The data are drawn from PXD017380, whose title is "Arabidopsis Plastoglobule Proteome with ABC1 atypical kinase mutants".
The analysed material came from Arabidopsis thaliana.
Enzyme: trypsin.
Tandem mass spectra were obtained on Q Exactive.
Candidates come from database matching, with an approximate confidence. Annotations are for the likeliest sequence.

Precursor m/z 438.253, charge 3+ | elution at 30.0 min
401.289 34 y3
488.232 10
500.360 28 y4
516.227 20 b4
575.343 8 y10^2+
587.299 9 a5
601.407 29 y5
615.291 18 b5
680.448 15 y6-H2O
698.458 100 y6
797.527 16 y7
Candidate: YNTHVPTVILR
Match confidence: 0.99
Calculated mass: 1311.7299 Da | Intensity explained: 96% | Bonds covered: 6 of 10 | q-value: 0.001 | Specificity: one end was not made by the enzyme | Order not fixed by the main ion series: N2-H4, I9-R11